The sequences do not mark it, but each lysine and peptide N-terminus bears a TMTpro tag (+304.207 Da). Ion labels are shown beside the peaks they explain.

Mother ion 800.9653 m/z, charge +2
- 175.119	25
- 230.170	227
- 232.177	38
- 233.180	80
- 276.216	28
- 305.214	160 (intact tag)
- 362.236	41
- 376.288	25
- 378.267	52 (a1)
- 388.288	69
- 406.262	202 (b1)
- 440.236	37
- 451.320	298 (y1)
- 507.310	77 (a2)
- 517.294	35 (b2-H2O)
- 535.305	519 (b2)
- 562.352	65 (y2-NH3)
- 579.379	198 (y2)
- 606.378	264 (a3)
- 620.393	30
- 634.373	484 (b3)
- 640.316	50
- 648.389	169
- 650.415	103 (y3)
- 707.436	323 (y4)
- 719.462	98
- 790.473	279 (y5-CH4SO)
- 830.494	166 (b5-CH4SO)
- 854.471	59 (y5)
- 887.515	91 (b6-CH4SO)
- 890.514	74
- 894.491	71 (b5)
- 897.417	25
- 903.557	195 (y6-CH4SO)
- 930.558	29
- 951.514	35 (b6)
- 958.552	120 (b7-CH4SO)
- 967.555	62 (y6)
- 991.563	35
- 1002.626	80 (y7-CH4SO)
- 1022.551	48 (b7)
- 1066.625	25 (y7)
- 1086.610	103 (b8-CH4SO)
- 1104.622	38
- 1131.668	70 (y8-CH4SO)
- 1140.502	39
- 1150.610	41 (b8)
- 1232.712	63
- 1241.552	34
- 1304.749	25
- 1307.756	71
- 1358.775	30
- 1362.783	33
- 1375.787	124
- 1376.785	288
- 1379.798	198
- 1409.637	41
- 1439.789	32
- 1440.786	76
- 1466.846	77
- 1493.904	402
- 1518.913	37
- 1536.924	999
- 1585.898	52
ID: TEVLM[Oxidation]GAQK 99%
Modified residues: oxidation on M5
Chemical formula: C57[13C]14H123N13[15N]4O21S
Monoisotopic mass: 1599.9151 Da
Share of listed intensity explained: 53%
Cleavages seen: 8 of 8
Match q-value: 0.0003
Stretches of unproven order: none

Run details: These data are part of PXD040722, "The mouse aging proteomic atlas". The biological source of the sample is Mus musculus. Sample conditions: strain: C57BL/6J; genotype: wild type; mixed in run: ages 6, 15, 24 and 30 months. enzyme=trypsin. Instrument = Orbitrap Fusion Lumos.